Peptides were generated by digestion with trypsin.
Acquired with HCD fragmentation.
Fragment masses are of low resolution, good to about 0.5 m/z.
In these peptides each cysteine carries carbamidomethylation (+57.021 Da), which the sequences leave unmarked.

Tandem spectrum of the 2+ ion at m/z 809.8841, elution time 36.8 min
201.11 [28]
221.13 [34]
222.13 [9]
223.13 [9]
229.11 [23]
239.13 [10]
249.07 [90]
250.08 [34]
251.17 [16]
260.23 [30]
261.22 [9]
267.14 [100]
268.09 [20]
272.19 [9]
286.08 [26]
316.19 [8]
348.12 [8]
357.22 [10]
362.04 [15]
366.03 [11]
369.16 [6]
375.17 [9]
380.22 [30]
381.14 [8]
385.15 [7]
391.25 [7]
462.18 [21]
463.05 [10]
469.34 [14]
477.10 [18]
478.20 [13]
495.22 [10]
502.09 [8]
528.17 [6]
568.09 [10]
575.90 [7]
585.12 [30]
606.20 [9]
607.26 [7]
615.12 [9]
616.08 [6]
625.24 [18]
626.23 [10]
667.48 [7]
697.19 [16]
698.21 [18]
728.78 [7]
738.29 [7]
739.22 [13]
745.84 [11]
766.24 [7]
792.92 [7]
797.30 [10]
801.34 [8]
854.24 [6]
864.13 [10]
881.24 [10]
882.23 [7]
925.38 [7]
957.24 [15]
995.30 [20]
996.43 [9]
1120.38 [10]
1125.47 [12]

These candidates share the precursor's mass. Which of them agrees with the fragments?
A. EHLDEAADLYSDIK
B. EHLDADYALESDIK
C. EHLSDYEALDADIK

Answer: A
Count the b and y ions that match: 13 for A, 8 for B and 5 for C.

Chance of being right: 0.99
Marked peaks: y2 (260.23) | y3 (375.17) | y4 (462.18) | y5 (625.24) | y9 (995.30) | b2 (267.14) | b3 (380.22) | b4 (495.22) | b7 (766.24) | b8 (881.24) | y3-18 (357.22) | b2-18 (249.07) | b3-18 (362.04) | b4-18 (477.10) | b5-18 (606.20) | a2 (239.13) | a6 (667.48) | b3+i (381.14) | b8+i (882.23) | y9+i (996.43)